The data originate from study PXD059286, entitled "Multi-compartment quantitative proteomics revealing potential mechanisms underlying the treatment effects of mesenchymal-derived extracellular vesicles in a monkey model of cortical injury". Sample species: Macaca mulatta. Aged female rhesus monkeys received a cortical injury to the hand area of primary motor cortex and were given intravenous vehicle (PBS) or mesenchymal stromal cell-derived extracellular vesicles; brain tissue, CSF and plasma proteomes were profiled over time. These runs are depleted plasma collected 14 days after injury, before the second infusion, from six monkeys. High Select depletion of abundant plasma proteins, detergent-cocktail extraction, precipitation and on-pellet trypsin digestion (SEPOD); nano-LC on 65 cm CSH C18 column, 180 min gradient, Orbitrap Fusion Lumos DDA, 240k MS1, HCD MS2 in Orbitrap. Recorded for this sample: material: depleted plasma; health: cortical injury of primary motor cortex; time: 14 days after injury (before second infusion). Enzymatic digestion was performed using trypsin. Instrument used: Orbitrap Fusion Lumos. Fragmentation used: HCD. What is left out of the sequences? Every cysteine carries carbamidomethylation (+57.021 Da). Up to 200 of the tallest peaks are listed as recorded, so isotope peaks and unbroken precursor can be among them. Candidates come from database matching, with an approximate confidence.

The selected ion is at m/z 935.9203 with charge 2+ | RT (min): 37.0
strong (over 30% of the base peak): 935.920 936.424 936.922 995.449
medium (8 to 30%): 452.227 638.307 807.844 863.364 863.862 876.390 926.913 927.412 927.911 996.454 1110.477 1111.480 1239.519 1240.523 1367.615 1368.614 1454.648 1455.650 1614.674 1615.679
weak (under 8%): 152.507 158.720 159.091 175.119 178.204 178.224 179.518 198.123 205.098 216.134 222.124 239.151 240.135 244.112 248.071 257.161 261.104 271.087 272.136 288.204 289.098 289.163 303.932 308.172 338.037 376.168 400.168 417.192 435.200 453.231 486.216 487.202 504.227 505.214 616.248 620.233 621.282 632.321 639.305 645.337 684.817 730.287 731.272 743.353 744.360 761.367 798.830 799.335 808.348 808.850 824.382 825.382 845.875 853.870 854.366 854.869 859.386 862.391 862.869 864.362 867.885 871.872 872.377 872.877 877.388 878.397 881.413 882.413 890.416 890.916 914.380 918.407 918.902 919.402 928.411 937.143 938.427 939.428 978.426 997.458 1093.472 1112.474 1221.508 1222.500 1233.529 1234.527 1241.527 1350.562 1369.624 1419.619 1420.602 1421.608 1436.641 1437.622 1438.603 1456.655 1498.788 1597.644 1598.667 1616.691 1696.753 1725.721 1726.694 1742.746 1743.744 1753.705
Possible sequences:
#1 KQCSKEDGGGWWYNR (secure, 99%)
Modified residues: only the fixed ones
Formula: C81H115N25O25S
Calculated monoisotopic mass: 1869.8217 Da
Precursor error: +2.3 ppm
Explained intensity: 89%
Backbone bonds with an ion: 14 of 14
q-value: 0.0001
Neutral mass: 1869.826 Da
Residues whose order the peaks leave open: none
Peaks accounted for: 159.091 (immonium W); 175.119 (y1); 198.123 (int SK-H2O); 216.134 (int SK); 239.151 (b2-H2O); 240.135 (b2-NH3); 248.071 (int CS); 257.161 (b2); 261.104 (int QC-CO); 272.136 (y2-NH3); 289.098 (int QC); 289.163 (y2); 376.168 (int CSK); 400.168 (b3-NH3); 417.192 (b3); 435.200 (y3-NH3); 452.227 (y3); 453.231 (y3 iso1); 486.216 (b4-H2O); 487.202 (b4-NH3); 504.227 (b4); 621.282 (y4-NH3); 632.321 (b5); 638.307 (y4); 639.305 (y4 iso1); 743.353 (b6-H2O); 744.360 (b6-H2O iso1); 761.367 (b6); 807.844 (y13^2); 808.348 (y13^2 iso1); 808.850 (y13^2 iso2); 824.382 (y5); 825.382 (y5 iso1); 862.869 (y14-H2O^2); 863.364 (y14-NH3^2); 863.862 (y14-NH3^2 iso1); 864.362 (y14-NH3^2 iso2); 871.872 (y14^2); 872.377 (y14^2 iso1); 872.877 (y14^2 iso2); 876.390 (b7); 877.388 (b7 iso1); 878.397 (b7 iso2); 881.413 (y6); 882.413 (y6 iso1); 926.913 (precursor-H2O^2); 927.412 (precursor-NH3^2); 927.911 (precursor-NH3^2 iso1); 928.411 (precursor-NH3^2 iso2); 935.920 (precursor^2); 936.424 (precursor^2 iso1); 936.922 (precursor^2 iso2); 938.427 (y7); 939.428 (y7 iso1); 978.426 (y8-NH3); 995.449 (y8); 996.454 (y8 iso1); 997.458 (y8 iso2); 1110.477 (y9); 1111.480 (y9 iso1); 1112.474 (y9 iso2); 1221.508 (y10-H2O); 1233.529 (b11); 1234.527 (b11 iso1); 1239.519 (y10); 1240.523 (y10 iso1); 1241.527 (y10 iso2); 1367.615 (y11); 1368.614 (y11 iso1); 1369.624 (y11 iso2); 1419.619 (b12); 1436.641 (y12-H2O); 1437.622 (y12-NH3); 1454.648 (y12); 1455.650 (y12 iso1); 1456.655 (y12 iso2); 1597.644 (y13-NH3); 1614.674 (y13); 1615.679 (y13 iso1); 1616.691 (y13 iso2); 1725.721 (y14-NH3); 1742.746 (y14); 1743.744 (y14 iso1)